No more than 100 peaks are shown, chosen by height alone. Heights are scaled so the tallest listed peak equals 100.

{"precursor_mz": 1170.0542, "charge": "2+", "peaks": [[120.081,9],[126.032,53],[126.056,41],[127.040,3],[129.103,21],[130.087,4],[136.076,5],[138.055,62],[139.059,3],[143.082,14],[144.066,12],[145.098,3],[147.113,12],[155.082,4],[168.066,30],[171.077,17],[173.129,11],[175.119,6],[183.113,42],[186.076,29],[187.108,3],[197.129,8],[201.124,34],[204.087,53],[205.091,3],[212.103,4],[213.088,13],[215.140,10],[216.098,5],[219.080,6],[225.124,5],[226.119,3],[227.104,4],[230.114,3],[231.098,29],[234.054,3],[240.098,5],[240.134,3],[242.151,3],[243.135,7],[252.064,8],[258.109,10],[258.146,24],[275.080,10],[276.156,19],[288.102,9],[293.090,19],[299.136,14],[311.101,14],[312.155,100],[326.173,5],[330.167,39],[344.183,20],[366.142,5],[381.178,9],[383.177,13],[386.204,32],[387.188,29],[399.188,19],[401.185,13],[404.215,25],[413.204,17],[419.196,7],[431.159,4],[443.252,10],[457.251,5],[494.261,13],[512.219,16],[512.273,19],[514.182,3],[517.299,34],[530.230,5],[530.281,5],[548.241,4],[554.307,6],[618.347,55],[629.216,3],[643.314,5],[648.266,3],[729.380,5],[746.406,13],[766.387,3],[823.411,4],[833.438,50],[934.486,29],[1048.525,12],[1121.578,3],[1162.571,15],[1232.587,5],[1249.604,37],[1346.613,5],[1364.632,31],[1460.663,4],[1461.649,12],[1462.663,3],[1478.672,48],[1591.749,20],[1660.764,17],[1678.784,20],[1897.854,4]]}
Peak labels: 147.113 is y1 +K; 276.156 is y2 +E; 404.215 is y3 +Q; 517.299 is y4 +L; 618.347 is y5 +T; 746.406 is y6 +Q; 833.438 is y7 +S; 934.486 is y8 +T; 1048.525 is y9 +N; 1162.571 is y10 +N; 1249.604 is y11 +S; 1364.632 is y12 +D; 1478.672 is y13 +N; 1591.749 is y14 +L; 1678.784 is y15 +S; 201.124 is b2 +VT; 330.167 is b3 +E; 443.252 is b4 +L; 530.281 is b5 +S; 129.103 is y1-18; 130.087 is y1-17; 258.146 is y2-18; 386.204 is y3-18; 387.188 is y3-17; 729.380 is y6-17; 1232.587 is y11-17; 1346.613 is y12-18; 1460.663 is y13-18; 1461.649 is y13-17; 183.113 is b2-18; 312.155 is b3-18; 512.273 is b5-18; 643.314 is b6-18; 173.129 is a2; 197.129 is internal-TL-18; 212.103 is internal-QT-18; 213.088 is internal-TE-18; 215.140 is internal-TL; 216.098 is internal-NT; 219.080 is internal-SM; 225.124 is internal-EL-18; 230.114 is internal-QT; 231.098 is internal-TE; 240.098 is internal-QE-18; 242.151 is internal-LQ; 243.135 is internal-EL; 258.109 is internal-QE; 326.173 is internal-TEL-18; 344.183 is internal-TEL; 419.196 is internal-LSMS; 1462.663 is y13-17+i
Interpretation: VTELSMSLNDSNNTSQTLQEK, probability 99%
PTMs: none
Theoretical neutral mass: 2338.0958 Da
Bonds covered: 19 of 20
From protein: Rootletin-like coiled-coil domain-containing protein (A0A913X998)
Residues: 1782-1802
Precursor neutral mass: 2338.094 Da
Order not shown by the fragments: V1-T2

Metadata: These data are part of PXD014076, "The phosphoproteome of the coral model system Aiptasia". Material from Exaiptasia diaphana was analysed. The sample: material: whole anemones; extract: TiO2 phosphopeptide enrichment after high pH fractionation. Digestion: trypsin. Processing: isotope clusters collapsed and converted to charge 1; other peaks left as measured.